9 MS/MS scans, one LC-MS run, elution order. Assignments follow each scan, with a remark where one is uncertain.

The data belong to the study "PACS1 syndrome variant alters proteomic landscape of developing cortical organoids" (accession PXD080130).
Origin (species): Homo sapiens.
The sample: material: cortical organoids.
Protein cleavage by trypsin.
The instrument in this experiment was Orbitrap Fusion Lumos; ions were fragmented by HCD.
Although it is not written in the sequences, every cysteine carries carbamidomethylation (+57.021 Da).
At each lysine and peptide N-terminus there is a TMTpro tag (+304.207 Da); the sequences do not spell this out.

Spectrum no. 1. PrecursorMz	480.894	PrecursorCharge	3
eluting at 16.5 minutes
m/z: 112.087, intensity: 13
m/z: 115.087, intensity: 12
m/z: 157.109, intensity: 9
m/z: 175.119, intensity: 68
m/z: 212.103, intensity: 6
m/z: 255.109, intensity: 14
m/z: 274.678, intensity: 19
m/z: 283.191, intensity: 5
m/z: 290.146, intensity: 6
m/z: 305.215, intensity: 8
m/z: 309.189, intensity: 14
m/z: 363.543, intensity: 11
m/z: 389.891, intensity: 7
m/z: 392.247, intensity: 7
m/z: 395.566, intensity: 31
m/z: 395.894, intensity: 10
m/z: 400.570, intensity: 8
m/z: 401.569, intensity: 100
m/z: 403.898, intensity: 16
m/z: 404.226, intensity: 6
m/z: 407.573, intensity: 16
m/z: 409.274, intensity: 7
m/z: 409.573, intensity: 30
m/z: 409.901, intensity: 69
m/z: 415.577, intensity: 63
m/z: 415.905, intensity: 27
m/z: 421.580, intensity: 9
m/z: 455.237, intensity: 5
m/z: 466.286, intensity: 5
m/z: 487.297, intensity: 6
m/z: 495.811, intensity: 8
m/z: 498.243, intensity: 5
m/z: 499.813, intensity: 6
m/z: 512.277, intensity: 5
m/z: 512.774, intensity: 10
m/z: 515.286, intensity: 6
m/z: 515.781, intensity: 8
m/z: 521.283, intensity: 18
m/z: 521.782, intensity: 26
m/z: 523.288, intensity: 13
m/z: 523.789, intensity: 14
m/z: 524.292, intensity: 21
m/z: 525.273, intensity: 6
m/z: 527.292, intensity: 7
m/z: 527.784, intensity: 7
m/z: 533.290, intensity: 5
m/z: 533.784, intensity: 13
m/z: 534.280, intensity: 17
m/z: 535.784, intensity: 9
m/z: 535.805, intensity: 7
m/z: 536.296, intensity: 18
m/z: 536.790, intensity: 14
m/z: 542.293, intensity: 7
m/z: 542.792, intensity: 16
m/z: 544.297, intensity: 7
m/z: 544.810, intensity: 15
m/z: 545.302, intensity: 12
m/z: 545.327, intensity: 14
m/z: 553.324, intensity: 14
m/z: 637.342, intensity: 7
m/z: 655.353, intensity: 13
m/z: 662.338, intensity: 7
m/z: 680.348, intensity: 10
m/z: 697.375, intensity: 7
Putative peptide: SRS[Phospho]LS[Phospho]RDR
Posterior probability: 85%
PTMs: phosphorylation on S3 and phosphorylation on S5
Cleavages seen: 4 of 7
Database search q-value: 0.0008
Protein's organism: Homo sapiens
Ion assignments:
112.087,imm R-NH3
157.109,y(1)-H2O
175.119,y(1)
274.678,b(2)++
290.146,y(2)
305.215,intact tag
309.189,b(3)-H3PO4++
392.247,b(1)

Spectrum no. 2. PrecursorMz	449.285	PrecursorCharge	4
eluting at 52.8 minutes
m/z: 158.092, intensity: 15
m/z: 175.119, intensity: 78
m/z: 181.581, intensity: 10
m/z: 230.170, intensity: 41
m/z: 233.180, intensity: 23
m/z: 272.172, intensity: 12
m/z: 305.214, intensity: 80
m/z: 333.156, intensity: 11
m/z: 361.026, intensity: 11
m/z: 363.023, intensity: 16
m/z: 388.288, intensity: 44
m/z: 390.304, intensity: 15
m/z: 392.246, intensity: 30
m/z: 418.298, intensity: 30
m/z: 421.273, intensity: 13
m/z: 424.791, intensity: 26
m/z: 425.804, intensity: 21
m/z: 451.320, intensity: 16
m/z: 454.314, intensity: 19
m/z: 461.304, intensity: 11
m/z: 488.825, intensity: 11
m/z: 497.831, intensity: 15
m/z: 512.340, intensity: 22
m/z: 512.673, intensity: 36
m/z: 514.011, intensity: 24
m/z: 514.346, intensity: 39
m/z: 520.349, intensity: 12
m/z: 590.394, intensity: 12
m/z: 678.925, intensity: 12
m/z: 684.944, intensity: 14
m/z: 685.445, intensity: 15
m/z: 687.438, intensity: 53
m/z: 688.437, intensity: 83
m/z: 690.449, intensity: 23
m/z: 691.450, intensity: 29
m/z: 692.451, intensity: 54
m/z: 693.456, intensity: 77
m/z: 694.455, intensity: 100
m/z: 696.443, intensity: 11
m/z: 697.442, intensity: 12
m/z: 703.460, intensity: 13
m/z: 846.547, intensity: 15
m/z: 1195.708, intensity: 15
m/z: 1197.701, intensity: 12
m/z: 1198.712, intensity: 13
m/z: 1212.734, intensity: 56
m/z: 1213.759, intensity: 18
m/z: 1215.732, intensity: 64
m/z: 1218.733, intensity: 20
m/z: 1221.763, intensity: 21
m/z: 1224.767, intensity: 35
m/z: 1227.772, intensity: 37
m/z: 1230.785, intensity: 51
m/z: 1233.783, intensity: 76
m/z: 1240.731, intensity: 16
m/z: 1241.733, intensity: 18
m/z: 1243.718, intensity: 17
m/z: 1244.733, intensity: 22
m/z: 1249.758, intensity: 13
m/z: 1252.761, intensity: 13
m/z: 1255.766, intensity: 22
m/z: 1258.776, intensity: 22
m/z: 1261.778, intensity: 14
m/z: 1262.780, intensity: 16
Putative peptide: LKGS[Phospho]IKR
Posterior probability: 85%
Alternatives: LKGS[Phospho]LKR (5%)
PTMs: phosphorylation on S4
Cleavages seen: 4 of 6
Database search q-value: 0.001
Ion assignments (first sequence):
158.092,y(1)-NH3
175.119,y(1)
305.214,intact tag
390.304,a(1)
418.298,b(1)
424.791,precursor-H3PO4++++
425.804,b(2)++
454.314,b(3)++
488.825,b(4)-H3PO4++
590.394,y(2)-NH3
846.547,y(5)-H3PO4

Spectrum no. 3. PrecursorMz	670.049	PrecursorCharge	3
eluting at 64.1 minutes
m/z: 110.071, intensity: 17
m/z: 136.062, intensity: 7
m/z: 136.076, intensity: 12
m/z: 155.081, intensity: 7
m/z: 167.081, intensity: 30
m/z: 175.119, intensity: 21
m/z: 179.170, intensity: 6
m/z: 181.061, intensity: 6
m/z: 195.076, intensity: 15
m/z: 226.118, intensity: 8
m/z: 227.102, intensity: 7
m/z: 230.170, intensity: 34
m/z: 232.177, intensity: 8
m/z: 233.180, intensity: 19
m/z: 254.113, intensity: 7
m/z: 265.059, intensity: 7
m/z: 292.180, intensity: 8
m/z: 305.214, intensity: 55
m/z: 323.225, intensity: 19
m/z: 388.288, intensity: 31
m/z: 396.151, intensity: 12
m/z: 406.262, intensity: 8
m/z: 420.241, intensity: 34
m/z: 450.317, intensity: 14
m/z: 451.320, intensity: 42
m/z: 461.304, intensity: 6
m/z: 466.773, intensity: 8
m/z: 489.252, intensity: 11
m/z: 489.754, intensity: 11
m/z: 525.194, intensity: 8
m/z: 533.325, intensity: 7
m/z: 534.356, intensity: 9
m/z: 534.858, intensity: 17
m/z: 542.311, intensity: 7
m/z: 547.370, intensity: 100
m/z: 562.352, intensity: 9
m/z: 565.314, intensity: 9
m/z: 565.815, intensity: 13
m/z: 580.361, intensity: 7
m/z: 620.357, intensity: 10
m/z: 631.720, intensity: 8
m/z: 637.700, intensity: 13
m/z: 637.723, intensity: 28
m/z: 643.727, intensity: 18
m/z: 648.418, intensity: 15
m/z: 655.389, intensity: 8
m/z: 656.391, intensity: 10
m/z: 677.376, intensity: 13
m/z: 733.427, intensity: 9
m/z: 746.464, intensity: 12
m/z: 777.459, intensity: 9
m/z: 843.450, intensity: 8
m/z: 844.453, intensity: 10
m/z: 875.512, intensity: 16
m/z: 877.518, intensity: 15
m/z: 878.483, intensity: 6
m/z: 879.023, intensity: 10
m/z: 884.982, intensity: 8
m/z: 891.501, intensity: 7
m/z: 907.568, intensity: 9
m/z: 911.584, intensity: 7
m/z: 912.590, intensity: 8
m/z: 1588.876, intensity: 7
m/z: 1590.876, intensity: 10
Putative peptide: DISGPS[Phospho]PSKK
Posterior probability: 90%
PTMs: phosphorylation on S6
Cleavages seen: 6 of 9
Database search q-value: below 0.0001
Protein's organism: Homo sapiens
Ion assignments:
305.214,intact tag
420.241,b(1)
451.320,y(1)
533.325,b(2)
534.356,y(4)++
620.357,b(3)
677.376,b(4)
843.450,b(6)-H3PO4

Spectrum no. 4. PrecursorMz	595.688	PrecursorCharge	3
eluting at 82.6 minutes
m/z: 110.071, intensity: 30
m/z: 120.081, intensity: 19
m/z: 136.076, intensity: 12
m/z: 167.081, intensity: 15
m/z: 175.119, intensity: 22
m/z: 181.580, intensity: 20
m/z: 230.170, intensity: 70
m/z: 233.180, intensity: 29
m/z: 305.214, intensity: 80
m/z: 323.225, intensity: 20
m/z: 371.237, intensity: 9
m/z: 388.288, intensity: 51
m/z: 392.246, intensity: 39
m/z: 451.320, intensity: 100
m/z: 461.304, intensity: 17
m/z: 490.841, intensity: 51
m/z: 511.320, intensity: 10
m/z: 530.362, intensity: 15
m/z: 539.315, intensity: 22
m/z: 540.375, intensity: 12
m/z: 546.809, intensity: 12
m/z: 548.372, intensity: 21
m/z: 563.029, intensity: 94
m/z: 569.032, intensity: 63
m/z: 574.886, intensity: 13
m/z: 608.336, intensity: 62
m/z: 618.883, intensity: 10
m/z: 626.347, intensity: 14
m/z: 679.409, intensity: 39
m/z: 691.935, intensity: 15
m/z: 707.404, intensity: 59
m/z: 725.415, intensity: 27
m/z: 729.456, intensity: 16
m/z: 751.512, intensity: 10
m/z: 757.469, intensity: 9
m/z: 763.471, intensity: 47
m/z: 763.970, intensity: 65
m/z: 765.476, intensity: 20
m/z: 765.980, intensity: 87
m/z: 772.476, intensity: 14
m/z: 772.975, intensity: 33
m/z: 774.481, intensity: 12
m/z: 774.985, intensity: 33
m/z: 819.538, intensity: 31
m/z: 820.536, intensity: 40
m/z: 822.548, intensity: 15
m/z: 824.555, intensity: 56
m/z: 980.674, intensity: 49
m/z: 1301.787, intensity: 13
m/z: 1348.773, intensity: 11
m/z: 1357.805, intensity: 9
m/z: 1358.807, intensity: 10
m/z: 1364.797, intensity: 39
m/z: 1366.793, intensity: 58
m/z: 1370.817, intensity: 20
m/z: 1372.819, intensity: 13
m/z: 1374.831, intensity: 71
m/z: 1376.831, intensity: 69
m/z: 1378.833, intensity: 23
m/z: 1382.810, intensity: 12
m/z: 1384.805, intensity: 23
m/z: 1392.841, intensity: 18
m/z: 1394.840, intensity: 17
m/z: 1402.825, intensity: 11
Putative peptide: SFS[Phospho]VPKK
Posterior probability: 99%
PTMs: phosphorylation on S3
Cleavages seen: 5 of 6
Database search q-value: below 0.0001
Protein's organism: Homo sapiens
Ion assignments:
120.081,imm F
305.214,intact tag
392.246,b(1)
451.320,y(1)
490.841,y(3)++
511.320,a(2)
539.315,b(2)
540.375,y(4)++
563.029,precursor-H3PO4+++
574.886,y(5)-H3PO4++
608.336,b(3)-H3PO4
618.883,b(6)-H3PO4++
707.404,b(4)-H3PO4
980.674,y(3)

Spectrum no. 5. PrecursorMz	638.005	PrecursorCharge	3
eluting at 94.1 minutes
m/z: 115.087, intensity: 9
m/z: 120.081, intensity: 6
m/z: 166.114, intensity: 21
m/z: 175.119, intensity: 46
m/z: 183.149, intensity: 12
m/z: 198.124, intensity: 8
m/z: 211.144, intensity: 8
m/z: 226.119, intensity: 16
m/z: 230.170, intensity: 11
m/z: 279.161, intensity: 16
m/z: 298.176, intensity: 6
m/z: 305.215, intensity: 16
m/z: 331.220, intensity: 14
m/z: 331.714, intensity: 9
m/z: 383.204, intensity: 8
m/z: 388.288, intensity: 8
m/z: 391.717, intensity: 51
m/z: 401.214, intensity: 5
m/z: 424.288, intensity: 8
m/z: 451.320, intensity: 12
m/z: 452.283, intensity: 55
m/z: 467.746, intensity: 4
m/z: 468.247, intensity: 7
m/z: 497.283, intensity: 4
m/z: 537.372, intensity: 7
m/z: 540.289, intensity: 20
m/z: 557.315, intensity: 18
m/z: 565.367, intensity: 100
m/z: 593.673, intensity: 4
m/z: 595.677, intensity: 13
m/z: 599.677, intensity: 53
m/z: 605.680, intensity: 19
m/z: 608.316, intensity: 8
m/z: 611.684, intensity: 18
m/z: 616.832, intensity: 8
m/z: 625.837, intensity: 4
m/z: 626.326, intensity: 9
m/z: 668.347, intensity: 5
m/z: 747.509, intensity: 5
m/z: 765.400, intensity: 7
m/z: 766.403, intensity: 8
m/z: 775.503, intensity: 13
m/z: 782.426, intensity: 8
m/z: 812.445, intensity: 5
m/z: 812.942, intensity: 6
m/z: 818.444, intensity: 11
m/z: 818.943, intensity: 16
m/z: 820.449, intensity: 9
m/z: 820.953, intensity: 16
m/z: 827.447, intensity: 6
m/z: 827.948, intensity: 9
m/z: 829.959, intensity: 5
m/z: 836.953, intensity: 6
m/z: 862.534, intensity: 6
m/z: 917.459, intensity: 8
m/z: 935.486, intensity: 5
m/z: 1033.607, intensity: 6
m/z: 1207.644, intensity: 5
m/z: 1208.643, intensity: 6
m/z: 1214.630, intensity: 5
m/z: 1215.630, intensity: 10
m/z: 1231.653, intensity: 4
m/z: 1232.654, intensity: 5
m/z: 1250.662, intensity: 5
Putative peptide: FLPISST[Phospho]PQPERR
Posterior probability: 75%
Alternatives: FLPISS[Phospho]TPQPERR (20%)
Protein's organism: Homo sapiens
Ion assignments (first sequence):
120.081,imm F
166.114,y(2)++
175.119,y(1)
183.149,internal-LP-CO
198.124,internal-PQ-CO
211.144,internal-LP
226.119,internal-PQ
279.161,y(4)++
298.176,internal-PIS
305.215,intact tag
331.220,y(2)
383.204,y(6)-NH3++
391.717,y(6)++
424.288,a(1)
452.283,b(1)
537.372,a(2)
540.289,y(4)-NH3
557.315,y(4)
565.367,b(2)
608.316,internal-PQPER
668.347,y(5)-NH3
747.509,a(4)
765.400,y(6)-NH3
775.503,b(4)
782.426,y(6)
862.534,b(5)

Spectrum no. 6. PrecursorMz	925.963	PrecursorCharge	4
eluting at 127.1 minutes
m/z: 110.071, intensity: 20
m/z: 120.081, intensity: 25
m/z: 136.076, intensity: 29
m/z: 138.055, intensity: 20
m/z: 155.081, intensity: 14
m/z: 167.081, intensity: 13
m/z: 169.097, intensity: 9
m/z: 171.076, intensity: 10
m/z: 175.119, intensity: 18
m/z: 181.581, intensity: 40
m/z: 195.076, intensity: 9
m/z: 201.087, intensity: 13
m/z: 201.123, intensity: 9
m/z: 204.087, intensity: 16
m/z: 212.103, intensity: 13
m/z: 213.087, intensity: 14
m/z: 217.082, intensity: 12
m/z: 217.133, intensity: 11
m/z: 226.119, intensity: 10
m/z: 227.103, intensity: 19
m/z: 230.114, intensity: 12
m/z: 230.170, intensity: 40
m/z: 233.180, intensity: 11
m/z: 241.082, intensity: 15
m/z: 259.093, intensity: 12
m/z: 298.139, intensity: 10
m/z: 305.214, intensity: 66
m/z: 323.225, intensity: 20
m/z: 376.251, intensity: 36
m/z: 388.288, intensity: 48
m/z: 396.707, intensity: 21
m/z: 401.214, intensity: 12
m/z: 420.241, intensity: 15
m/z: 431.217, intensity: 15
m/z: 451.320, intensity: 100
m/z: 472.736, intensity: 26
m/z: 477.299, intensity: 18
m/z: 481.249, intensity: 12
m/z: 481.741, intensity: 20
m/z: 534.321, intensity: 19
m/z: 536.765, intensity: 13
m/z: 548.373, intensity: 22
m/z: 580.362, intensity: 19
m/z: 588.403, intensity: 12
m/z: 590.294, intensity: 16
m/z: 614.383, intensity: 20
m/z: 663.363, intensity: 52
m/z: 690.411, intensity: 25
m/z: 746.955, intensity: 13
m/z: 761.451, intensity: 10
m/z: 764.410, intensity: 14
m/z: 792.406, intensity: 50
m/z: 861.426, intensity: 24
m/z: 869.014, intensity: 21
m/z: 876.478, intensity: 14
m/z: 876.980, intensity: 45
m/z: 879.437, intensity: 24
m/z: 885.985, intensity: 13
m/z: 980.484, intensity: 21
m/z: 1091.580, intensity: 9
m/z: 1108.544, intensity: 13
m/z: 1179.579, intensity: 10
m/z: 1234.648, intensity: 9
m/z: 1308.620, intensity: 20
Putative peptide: ATGEESTQAEISCES[Phospho]PFLAKDFYK
Posterior probability: 80%
Alternatives: ATGEESTQAEIS[Phospho]CESPFLAKDFYK (15%)
Protein's organism: Homo sapiens
Ion assignments (first sequence):
120.081,imm F
136.076,imm Y
201.087,internal-AE
201.123,internal-IS
212.103,internal-TQ-H2O
217.082,internal-ES
230.114,internal-TQ
241.082,internal-EE-H2O
259.093,internal-EE
305.214,intact tag
376.251,b(1)
451.320,y(1)
477.299,b(2)
534.321,b(3)
614.383,y(2)
663.363,b(4)
690.411,y(6)++
746.955,y(7)++
761.451,y(3)
764.410,a(5)
792.406,b(5)
861.426,b(6)-H2O
869.014,y(9)++
876.478,y(4)
879.437,b(6)
980.484,b(7)
1091.580,y(13)-H3PO4++
1108.544,b(8)
1179.579,b(9)
1308.620,b(10)

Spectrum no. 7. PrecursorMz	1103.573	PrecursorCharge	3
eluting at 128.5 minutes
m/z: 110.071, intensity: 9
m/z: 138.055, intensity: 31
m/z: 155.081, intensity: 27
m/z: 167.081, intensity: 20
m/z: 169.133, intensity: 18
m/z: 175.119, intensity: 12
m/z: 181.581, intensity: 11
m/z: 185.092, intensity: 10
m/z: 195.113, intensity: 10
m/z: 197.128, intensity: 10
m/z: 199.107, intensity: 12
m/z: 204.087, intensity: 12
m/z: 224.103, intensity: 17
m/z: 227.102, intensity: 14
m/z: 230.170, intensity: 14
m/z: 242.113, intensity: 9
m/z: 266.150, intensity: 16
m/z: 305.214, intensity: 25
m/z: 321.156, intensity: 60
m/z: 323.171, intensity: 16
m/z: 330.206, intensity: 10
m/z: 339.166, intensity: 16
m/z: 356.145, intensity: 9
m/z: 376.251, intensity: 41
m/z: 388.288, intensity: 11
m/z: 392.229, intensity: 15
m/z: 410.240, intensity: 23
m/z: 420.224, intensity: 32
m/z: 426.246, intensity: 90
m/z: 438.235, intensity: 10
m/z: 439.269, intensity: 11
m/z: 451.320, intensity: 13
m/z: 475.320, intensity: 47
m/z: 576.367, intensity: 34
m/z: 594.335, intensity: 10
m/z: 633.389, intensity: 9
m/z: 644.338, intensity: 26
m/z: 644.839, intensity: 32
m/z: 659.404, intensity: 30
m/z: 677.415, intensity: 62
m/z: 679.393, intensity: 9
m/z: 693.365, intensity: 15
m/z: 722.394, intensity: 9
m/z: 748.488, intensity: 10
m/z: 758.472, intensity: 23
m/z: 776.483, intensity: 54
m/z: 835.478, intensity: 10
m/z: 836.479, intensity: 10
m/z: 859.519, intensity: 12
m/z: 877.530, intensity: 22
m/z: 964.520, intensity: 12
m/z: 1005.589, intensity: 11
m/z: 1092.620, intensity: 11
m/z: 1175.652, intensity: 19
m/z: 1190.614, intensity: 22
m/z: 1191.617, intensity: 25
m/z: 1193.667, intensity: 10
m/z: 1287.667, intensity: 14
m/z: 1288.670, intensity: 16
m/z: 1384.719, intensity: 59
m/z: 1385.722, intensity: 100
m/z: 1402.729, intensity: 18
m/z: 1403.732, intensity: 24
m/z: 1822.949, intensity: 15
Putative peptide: AVTTVTQSTPVPGPSVPPPEELQVS[Phospho]PGPR
Posterior probability: 99%
PTMs: phosphorylation on S25
Cleavages seen: 11 of 28
Protein's organism: Homo sapiens
Ion assignments:
155.081,internal-PG
167.081,internal-PS-H2O
169.133,internal-PV-CO
175.119,y(1)
185.092,internal-PS
195.113,internal-PP
197.128,internal-PV
199.107,internal-TP
224.103,internal-GPS-H2O
227.102,internal-PE
242.113,internal-GPS
305.214,intact tag
339.166,internal-PGPS
356.145,internal-PEE
376.251,b(1)
426.246,y(4)
438.235,internal-PGPSV
475.320,b(2)
576.367,b(3)
594.335,y(6)-H3PO4
644.338,y(12)-H3PO4++
644.839,y(12)-H3PO4++ iso1
659.404,b(4)-H2O
677.415,b(4)
722.394,y(7)-H3PO4
748.488,a(5)
758.472,b(5)-H2O
776.483,b(5)
835.478,y(8)-H3PO4
836.479,y(8)-H3PO4 iso1
859.519,b(6)-H2O
877.530,b(6)
964.520,y(9)-H3PO4
1005.589,b(7)
1092.620,b(8)
1175.652,b(9)-H2O
1190.614,y(11)-H3PO4
1191.617,y(11)-H3PO4 iso1
1193.667,b(9)
1287.667,y(12)-H3PO4
1288.670,y(12)-H3PO4 iso1
1384.719,y(13)-H3PO4

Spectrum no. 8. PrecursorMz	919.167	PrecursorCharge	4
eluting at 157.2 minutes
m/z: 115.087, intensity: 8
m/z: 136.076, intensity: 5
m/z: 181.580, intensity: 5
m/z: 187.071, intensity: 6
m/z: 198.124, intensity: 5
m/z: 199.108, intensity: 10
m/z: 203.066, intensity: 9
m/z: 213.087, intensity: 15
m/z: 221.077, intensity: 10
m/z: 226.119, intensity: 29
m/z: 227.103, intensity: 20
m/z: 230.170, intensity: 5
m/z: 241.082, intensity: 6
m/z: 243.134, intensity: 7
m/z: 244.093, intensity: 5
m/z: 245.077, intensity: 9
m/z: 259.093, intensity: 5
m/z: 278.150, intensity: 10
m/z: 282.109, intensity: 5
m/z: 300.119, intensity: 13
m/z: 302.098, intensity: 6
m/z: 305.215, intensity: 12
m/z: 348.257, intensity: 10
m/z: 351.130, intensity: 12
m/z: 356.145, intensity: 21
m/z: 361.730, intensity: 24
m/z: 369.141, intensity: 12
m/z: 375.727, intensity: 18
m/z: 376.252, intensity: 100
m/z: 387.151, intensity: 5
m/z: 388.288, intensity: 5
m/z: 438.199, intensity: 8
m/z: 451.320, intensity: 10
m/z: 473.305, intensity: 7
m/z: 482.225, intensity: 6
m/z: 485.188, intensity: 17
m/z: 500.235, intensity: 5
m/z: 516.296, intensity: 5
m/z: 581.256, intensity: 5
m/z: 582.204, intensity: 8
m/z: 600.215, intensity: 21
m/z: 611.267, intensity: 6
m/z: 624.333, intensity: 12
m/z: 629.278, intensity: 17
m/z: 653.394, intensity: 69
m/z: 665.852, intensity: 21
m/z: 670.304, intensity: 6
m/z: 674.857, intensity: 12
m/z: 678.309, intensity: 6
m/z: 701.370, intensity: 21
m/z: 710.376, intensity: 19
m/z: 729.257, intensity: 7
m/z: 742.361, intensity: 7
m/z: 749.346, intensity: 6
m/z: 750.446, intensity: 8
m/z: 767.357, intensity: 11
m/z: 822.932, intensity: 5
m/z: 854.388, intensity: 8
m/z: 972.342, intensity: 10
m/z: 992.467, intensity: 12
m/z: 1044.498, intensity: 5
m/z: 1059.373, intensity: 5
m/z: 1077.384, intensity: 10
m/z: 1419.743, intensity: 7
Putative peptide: APPT[Phospho]PPPSTDTAPQPDSSLEILPEEEDEGADS
Posterior probability: 60%
Ion assignments:
203.066,y(2)-H2O
221.077,y(2)
244.093,internal-GAD
282.109,internal-PDS-H2O
300.119,internal-PDS
302.098,internal-DEG
305.215,intact tag
348.257,a(1)
356.145,internal-PEE
376.252,b(1)
387.151,internal-PDSS
438.199,internal-PQPD
473.305,b(2)
485.188,internal-PEEE
500.235,internal-PDSSL
600.215,internal-PEEED
629.278,internal-PDSSLE
653.394,b(4)-H3PO4
729.257,internal-PEEEDE
750.446,b(5)-H3PO4
1059.373,y(10)-H2O
1077.384,y(10)
1419.743,b(12)-H3PO4

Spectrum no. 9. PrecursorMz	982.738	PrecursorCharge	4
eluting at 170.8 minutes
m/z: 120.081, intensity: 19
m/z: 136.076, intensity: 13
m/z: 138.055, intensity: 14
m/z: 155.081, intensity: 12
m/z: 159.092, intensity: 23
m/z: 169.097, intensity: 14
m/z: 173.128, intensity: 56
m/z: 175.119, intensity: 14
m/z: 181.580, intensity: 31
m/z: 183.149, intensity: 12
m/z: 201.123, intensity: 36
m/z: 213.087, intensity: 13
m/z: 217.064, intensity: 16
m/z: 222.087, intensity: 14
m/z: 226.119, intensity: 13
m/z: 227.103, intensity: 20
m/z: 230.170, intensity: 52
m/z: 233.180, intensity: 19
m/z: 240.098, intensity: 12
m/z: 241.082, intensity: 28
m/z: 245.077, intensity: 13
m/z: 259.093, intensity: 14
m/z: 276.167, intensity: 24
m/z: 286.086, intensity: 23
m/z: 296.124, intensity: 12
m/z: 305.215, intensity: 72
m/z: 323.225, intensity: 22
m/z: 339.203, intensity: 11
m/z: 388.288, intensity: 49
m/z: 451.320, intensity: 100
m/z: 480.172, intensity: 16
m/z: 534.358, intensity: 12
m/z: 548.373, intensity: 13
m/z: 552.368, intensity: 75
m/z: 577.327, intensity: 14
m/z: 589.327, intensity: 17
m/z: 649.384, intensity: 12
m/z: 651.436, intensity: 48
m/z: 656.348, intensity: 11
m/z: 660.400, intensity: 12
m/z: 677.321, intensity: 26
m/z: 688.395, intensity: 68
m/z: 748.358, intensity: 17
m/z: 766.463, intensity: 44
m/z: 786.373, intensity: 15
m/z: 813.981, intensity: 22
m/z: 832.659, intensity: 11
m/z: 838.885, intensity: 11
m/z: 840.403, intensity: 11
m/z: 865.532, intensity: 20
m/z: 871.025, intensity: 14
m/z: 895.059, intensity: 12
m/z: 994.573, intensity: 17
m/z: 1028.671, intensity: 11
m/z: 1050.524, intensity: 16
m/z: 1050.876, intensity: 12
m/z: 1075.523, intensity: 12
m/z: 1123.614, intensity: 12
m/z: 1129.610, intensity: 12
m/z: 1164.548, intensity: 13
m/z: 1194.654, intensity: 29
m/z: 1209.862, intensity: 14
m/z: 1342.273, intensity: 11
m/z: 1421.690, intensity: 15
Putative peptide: SQS[Phospho]VPASTGLGWGSGLVAPLQEGSIDSTLAGTQDTR
Posterior probability: 45%
Alternatives: S[Phospho]QSVPASTGLGWGSGLVAPLQEGSIDSTLAGTQDTR (15%)
Ion assignments (first sequence):
159.092,imm W
175.119,y(1)
276.167,y(2)
305.215,intact tag
589.327,b(3)-H3PO4
677.321,y(6)
688.395,b(4)-H3PO4
748.358,y(7)
786.373,b(4)
1164.548,y(11)
1421.690,y(14)